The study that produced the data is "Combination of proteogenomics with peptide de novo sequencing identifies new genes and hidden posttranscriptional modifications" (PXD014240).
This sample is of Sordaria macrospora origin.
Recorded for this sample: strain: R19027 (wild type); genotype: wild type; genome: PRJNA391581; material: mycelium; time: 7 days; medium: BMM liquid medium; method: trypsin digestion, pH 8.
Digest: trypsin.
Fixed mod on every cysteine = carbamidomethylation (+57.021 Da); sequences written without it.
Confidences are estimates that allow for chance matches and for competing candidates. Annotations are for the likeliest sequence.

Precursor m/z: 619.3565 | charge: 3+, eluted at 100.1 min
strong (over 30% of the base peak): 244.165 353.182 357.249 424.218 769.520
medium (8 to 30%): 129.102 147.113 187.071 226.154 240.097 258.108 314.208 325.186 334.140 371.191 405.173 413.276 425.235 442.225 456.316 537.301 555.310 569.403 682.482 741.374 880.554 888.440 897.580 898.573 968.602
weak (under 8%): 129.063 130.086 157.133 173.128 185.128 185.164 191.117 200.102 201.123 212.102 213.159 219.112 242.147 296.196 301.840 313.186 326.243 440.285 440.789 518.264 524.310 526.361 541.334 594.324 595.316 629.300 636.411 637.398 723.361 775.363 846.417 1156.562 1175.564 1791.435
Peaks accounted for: 129.102 y1-H2O, 130.086 y1-NH3, 147.113 y1, 157.133 internal-LA-CO, 173.128 internal-SL-CO, 185.128 internal-LA, 185.164 internal-LV-CO, 187.071 internal-GE, 191.117 internal-FA-CO, 200.102 internal-AQ, 201.123 internal-SL, 213.159 internal-LV, 219.112 internal-FA, 226.154 y2-H2O, 240.097 b2-H2O, 242.147 internal-QL, 244.165 y2, 258.108 b2, 296.196 internal-SLL-H2O, 313.186 internal-QLA, 314.208 internal-SLL, 326.243 internal-LLV, 334.140 internal-GEF, 353.182 b3-H2O, 357.249 y3, 371.191 b3, 405.173 internal-GEFA, 413.276 internal-SLLV, 424.218 b4-H2O, 440.285 y8-H2O++, 442.225 b4, 456.316 y4, 537.301 b5-H2O, 555.310 b5, 569.403 y5, 594.324 b6-H2O, 595.316 b6-NH3, 682.482 y6, 723.361 b7-H2O, 741.374 b7, 769.520 y7, 880.554 y8-NH3, 888.440 b8, 897.580 y8, 968.602 y9, 1156.562 b11-H2O
Plausible peptides:
#1 EQLAIGEFAQSLLVIPK	99%
Modified residues: none | Chemical formula: C86H142N20O25 | Mass error: +1.2 ppm | Intensity explained: 88% | Bond coverage: 14 of 16 | Protein: T-complex protein 1 subunit alpha (SMACR_01159, A0A8S8ZE46) | Organism: Sordaria macrospora | Order not shown by the fragments: E1-Q2, G6-E7